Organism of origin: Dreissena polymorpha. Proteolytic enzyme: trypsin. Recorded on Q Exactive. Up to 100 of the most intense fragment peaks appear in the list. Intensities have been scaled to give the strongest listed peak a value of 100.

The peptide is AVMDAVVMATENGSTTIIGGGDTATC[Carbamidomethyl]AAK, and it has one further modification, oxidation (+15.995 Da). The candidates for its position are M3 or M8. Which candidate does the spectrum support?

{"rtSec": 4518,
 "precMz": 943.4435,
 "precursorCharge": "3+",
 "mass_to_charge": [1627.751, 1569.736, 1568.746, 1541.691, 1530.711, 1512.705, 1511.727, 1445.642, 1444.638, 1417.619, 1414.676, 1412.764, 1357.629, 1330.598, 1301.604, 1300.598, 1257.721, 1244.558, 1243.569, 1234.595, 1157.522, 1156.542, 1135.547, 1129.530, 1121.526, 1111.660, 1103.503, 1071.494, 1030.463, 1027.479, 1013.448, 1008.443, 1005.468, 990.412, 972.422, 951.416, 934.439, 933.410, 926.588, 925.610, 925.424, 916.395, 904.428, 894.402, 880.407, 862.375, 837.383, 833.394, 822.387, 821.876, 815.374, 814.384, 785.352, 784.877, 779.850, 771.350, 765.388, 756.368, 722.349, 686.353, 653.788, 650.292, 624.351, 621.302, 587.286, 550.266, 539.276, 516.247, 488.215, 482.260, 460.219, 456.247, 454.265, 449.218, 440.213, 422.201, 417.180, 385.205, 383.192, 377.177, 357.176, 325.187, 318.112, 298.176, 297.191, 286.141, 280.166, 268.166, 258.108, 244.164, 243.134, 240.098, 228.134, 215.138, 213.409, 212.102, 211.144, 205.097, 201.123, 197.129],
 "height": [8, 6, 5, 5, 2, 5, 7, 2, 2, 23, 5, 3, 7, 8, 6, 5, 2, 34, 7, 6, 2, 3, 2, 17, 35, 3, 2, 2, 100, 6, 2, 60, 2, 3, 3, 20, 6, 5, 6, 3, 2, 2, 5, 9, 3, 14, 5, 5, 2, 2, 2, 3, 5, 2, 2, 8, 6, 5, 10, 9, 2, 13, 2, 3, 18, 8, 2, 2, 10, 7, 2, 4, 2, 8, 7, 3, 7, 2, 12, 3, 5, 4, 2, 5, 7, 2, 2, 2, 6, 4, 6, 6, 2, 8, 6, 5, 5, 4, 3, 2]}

Ion evidence (b5 at 488.215, b6 at 587.286 and b7 at 686.353) fits M8, not M3. The modification sits at M8, so the peptide is AVMDAVVM[Oxidation]ATENGSTTIIGGGDTATC[Carbamidomethyl]AAK.

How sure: secure
Ions assigned: {"y11": 1008.443, "y12": 1121.526, "y10": 951.416, "b6": 587.286, "b5": 488.215, "y7": 722.349, "y9": 894.402, "b7": 686.353, "y4": 449.218, "y5": 550.266, "b4": 417.180, "y13": 1234.595, "b9": 904.428, "y8": 837.383, "b8": 833.394, "y10-H2O": 933.410, "y6": 621.302, "y2-NH3": 201.123, "MDA internal": 318.112, "IGG internal": 228.134, "y12-H2O": 1103.503, "b8-H2O": 815.374, "b10": 1005.468, "DAV internal": 286.141, "b16-CH4SO": 1530.711}
Another precursor seems to contribute: GFIGPGIDVPAPDMGTGER [z=2] - b2 205.097, y6 650.292, y8 862.375, y10 1030.463, y11 1129.530, y12 1244.558, y16 1568.746